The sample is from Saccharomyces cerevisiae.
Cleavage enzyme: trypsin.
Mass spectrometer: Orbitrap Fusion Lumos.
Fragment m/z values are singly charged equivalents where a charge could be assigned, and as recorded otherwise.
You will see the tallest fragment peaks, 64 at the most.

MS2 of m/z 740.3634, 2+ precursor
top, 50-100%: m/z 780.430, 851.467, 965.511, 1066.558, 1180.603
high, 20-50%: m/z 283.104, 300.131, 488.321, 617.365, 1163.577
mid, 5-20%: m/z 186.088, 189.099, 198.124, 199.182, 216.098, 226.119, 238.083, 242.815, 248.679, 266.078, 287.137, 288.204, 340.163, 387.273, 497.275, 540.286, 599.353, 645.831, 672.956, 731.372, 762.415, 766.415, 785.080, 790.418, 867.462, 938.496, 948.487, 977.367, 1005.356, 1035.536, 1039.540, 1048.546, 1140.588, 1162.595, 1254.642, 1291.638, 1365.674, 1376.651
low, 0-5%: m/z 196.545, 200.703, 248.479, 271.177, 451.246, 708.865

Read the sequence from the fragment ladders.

The precursor at m/z 740.3634, charge 2+, has a neutral mass of 1478.712 Da.

Here is the y series, read from the C-terminus and starting from water plus a proton (19.018):
y2 288.204: +269.186 = a gap that may be L/I + R (this step gives no order)
y3 387.273: +99.069 = V
y4 488.321: +101.048 = T
y5 617.365: +129.044 = E
y6 780.430: +163.065 = Y
y7 851.467: +71.037 = A
y8 965.511: +114.044 = N
y9 1066.558: +101.047 = T
y10 1180.603: +114.045 = N
y12 1365.674: +185.071 = a gap that may be A + N, or G + Q (this step gives no order)
Going from the last y ion to the whole peptide (MH+): 114.05 = N

Reading, N- to C-terminus: N[gap 185.071]NTNAYETV[gap 269.186] (unresolved stretches are given as masses).

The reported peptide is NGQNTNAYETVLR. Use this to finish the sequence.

Gap 185.071 -> GQ (185.080)
Gap 269.186 -> LR (269.185)
Peptide mass: 1478.711 Da (calculated).

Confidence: very high
Interpreted peaks:
186.088: GQ internal
216.098: NT internal
271.177: y2-NH3
283.104: b3-NH3
287.137: TNA internal
288.204: y2
300.131: b3
387.273: y3
488.321: y4
599.353: y5-H2O
617.365: y5
645.831: y11-H2O^2+
762.415: y6-H2O
780.430: y6
851.467: y7
948.487: y8-NH3
965.511: y8
1048.546: y9-H2O
1066.558: y9
1162.595: y10-H2O
1163.577: y10-NH3
1180.603: y10
1291.638: y11-NH3
1365.674: y12